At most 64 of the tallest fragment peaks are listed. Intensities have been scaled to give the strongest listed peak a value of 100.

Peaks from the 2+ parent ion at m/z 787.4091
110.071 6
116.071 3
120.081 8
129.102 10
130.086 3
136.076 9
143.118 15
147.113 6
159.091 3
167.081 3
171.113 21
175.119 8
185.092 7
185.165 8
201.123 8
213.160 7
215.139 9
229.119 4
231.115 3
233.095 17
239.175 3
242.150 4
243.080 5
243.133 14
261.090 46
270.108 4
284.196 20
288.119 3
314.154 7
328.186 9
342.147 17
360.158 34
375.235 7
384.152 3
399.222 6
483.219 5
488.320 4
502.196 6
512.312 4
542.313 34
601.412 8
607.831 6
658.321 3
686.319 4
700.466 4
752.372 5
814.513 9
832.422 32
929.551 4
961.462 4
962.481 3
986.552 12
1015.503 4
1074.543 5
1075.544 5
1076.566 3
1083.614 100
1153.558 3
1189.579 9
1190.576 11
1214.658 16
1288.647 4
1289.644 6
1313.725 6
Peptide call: EMVMPGDNVLITVR (confidence 99%)
Modified residues: none; Elemental formula: C67H116N18O21S2; Bonds covered: 10 of 13; Precursor neutral mass: 1572.804 Da; Stretches of unproven order: E1-M2, V9-L10, T12-V13
Identified fragments: 175.12: y1, 375.24: y3, 488.32: y4, 700.47: y6, 814.51: y7, 929.55: y8, 986.55: y9, 1083.61: y10, 542.31: y10++, 1214.66: y11, 607.83: y11++, 1313.73: y12, 261.09: b2, 360.16: b3, 243.08: b2-H2O, 342.15: b3-H2O, 233.10: a2, 185.17: VL-CO internal, 201.12: TV internal, 213.16: VL internal, 215.14: IT internal, 231.12: MV internal, 270.11: PGD internal, 384.15: PGDN internal, 483.22: PGDNV internal
Probably mixed in: AVLVDLEPGTMDAIK (2+), giving 147.11: y1, 171.11: b2, 284.20: b3, 832.42: y8, 961.46: y9, 1074.54: y10, 1189.58: y11, 1288.65: y12

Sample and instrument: The protein sample was treated with trypsin for digestion. Which instrument? Q Exactive.